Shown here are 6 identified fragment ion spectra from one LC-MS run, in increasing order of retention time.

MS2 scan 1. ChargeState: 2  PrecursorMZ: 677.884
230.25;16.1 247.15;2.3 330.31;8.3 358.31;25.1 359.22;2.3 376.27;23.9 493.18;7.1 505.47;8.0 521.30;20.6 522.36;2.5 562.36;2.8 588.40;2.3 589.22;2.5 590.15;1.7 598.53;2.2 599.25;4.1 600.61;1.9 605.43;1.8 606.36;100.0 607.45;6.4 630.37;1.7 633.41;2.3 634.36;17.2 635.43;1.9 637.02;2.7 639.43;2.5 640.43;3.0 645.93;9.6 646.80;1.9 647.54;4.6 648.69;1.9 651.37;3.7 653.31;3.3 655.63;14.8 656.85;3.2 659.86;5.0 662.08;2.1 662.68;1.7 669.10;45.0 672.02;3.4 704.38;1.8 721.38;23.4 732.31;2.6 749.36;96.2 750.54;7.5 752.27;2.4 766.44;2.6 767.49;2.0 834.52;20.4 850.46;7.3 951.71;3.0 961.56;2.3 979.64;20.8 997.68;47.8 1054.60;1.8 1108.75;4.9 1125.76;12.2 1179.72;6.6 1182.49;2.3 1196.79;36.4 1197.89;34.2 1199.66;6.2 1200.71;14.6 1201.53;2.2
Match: (+229.16)-QYLDTQ(+0.98)K(+229.16), probability 99%
PTMs: a TMT 6/10/11-plex tag on the N-terminus, deamidation on Q6 and a TMT 6/10/11-plex tag on K7; Intensity explained: 66%; Taxon: Paratrimastix pyriformis; Order not fixed by the main ion series: none
Matched peaks: 330.31 a1 | 358.31 b1 or y1-18 | 376.27 y1 | 505.47 y2 | 521.30 b2 | 522.36 b2 isotope | 588.40 y3-18 | 606.36 y3 or a3 | 634.36 b3 | 635.43 b3 isotope | 669.10 precursor-18^2 | 704.38 y4-17 | 721.38 y4 | 732.31 b4-17 | 749.36 b4 | 750.54 b4 isotope | 834.52 y5 | 850.46 b5 | 961.56 b6-18 | 979.64 b6 | 997.68 y6

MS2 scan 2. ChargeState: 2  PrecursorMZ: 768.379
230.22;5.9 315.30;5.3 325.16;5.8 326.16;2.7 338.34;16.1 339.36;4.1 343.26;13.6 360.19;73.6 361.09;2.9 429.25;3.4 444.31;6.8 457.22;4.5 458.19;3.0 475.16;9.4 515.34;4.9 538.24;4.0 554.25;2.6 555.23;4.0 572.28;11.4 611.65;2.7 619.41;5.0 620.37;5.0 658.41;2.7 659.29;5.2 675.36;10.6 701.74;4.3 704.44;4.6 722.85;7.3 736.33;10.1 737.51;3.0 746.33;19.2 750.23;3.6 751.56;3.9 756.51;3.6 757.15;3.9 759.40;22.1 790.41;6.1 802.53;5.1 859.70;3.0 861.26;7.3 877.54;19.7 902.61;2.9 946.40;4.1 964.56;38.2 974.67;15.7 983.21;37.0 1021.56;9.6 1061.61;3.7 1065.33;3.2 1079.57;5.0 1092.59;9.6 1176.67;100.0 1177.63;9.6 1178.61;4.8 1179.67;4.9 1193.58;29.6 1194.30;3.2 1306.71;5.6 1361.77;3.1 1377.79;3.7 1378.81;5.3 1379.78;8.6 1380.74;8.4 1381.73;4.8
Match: (+229.16)-ITAC(+57.02)AMSPN(+0.98)GQR, probability 95%
PTMs: a TMT 6/10/11-plex tag on the N-terminus, carbamidomethylation on C4 and deamidation on N9; Intensity explained: 66%; Taxon: Paratrimastix pyriformis; Order not fixed by the main ion series: G10-Q11
Matched peaks: 315.30 a1 | 343.26 b1 | 360.19 y3 | 361.09 y3 isotope | 444.31 b2 | 457.22 y4-18 | 475.16 y4 | 515.34 b3 | 554.25 y5-18 | 555.23 y5-17 | 572.28 y5 | 659.29 y6 | 675.36 b4 | 746.33 b5 | 759.40 precursor-18^2 | 790.41 y7 | 861.26 y8 | 877.54 b6 | 946.40 b7-18 | 964.56 b7 | 1021.56 y9 | 1061.61 b8 | 1092.59 y10 | 1176.67 b9 | 1177.63 b9 isotope | 1193.58 y11 | 1361.77 b11

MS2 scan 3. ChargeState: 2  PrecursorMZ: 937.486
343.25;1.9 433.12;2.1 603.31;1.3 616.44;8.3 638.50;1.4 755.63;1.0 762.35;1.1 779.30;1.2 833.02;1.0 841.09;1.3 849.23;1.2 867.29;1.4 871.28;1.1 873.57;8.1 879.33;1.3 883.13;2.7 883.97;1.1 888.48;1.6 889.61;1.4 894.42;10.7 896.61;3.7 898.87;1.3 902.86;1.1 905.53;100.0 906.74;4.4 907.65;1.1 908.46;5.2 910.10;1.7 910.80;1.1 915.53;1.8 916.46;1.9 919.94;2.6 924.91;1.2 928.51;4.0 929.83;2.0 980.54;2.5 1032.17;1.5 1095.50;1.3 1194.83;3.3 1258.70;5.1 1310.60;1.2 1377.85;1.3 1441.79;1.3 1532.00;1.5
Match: (+229.16)-LTGDYDTM(+15.99)Q(+0.98)VAGK(+229.16), probability 98%
PTMs: a TMT 6/10/11-plex tag on the N-terminus, oxidation on M8, deamidation on Q9 and a TMT 6/10/11-plex tag on K13; Intensity explained: 16%; Taxon: Paratrimastix pyriformis; Order not fixed by the main ion series: L1-D4, Y5-D6, T7-A11, G12-K13
Matched peaks: 433.12 y2 | 616.44 b4 | 894.42 b6 | 928.51 precursor-18^2 | 980.54 y7 | 1258.70 y9

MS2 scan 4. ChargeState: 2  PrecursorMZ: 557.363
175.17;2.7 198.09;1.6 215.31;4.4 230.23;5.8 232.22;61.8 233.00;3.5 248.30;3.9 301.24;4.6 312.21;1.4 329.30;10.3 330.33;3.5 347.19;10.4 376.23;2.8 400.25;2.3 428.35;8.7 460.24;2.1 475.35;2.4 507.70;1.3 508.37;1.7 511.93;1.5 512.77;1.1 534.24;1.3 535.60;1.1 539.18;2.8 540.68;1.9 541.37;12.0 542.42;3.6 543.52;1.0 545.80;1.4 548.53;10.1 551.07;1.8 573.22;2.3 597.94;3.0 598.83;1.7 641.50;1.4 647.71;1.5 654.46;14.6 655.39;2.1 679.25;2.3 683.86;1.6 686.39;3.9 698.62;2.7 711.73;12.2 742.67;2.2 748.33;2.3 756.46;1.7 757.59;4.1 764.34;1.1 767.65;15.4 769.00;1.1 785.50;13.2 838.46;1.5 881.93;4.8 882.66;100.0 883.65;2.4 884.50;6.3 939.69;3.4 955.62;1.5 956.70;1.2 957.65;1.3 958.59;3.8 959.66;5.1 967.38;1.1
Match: (+229.16)-VVILLN(+0.98)GR, probability 99%
PTMs: a TMT 6/10/11-plex tag on the N-terminus and deamidation on N6; Intensity explained: 71%; Taxon: Paratrimastix pyriformis; Order not fixed by the main ion series: none
Matched peaks: 175.17 y1 | 232.22 y2 | 301.24 a1 | 329.30 b1 | 347.19 y3 | 400.25 a2 | 428.35 b2 | 460.24 y4 | 541.37 b3 | 542.42 b3 isotope | 548.53 precursor-18^2 | 654.46 b4 | 655.39 b4 isotope | 686.39 y6 | 767.65 b5 | 785.50 y7 | 882.66 b6 | 883.65 b6 isotope | 939.69 b7

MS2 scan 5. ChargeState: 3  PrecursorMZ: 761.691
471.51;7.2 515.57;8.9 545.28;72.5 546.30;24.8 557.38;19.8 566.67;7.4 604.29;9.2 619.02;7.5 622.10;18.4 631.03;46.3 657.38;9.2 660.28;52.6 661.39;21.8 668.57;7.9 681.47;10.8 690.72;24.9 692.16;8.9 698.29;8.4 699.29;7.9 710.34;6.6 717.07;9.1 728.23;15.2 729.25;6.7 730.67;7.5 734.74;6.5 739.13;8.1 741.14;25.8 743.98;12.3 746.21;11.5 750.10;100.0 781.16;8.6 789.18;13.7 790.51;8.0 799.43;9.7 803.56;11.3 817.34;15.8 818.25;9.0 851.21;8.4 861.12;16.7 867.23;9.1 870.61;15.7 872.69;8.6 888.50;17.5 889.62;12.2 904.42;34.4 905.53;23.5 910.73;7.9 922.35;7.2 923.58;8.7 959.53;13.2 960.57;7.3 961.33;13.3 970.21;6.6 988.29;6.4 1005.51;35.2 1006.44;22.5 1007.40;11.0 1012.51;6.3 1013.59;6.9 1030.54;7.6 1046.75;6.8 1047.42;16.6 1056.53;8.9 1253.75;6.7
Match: TATATSAAAAAAATFTDEDPLC(+57.02)R, probability 99%
PTMs: carbamidomethylation on C22; Intensity explained: 50%; Taxon: Paratrimastix pyriformis; Order not fixed by the main ion series: T1-A4, T5-A7, T14-T16, D17-E18, P20-R23
Matched peaks: 545.28 y4 | 546.30 y4 isotope | 557.38 b14-18^2 | 604.29 b7 | 631.03 b15-18^2 | 657.38 b8-18 | 660.28 y5 | 661.39 y5 isotope | 681.47 b16-18^2 | 698.29 y12^2 | 799.43 b10-18 | 803.56 b18-18^2 | 817.34 b10 | 818.25 b10 isotope | 861.12 b19-18^2 | 888.50 b11 | 889.62 b11 isotope | 904.42 y7 | 905.53 y7 isotope | 959.53 b12 | 960.57 b12 isotope | 970.21 y19^2 | 1005.51 y8 or y20^2 | 1012.51 b13-18 | 1030.54 b13

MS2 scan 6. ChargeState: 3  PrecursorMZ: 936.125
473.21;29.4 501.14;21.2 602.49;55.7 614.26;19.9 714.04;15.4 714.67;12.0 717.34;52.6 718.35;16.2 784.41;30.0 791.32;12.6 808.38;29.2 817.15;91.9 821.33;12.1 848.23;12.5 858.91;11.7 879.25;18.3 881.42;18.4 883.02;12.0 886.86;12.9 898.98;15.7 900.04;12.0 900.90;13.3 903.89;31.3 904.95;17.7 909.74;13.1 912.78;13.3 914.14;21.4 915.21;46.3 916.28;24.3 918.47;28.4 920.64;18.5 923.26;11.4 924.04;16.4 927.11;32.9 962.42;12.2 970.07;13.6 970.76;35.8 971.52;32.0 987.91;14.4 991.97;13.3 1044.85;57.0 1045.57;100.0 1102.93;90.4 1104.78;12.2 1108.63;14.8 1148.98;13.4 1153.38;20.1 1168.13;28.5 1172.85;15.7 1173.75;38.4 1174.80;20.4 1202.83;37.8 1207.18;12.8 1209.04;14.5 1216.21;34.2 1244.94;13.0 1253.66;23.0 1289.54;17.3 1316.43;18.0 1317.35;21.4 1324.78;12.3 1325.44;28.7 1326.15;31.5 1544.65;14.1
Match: (+229.16)-AAELVAMEEAPFAREEDDEALNR as its M+1 isotope, probability 99%
PTMs: a TMT 6/10/11-plex tag on the N-terminus; Intensity explained: 42%; Taxon: Paratrimastix pyriformis; Order not fixed by the main ion series: A1-E3, V5-A6, M7-E8, A10-R14, L21-N22
Matched peaks: 473.21 y4 | 501.14 b3 | 602.49 y5 | 614.26 b4 | 717.34 y6 | 718.35 y6 isotope | 784.41 b6 | 817.15 y14^2 | 858.91 b14^2 | 881.42 y15^2 | 914.14 b15-18^2 | 923.26 b15^2 | 987.91 b16^2 | 1044.85 b17^2 | 1102.93 b18^2 | 1153.38 y20^2 | 1173.75 b9 | 1174.80 b9 isotope | 1202.83 b20^2 | 1316.43 b22^2

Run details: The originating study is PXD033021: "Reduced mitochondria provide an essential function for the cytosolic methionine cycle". Biological source: Paratrimastix pyriformis. The sample: material: cells; tmt channels: differential centrifugation subcellular fractions (LOPIT). The peptides come from proteins digested with trypsin. The mass spectrometer used was Orbitrap Fusion, with CID as the fragmentation method. MS2 resolution: low (0.5 m/z tolerance).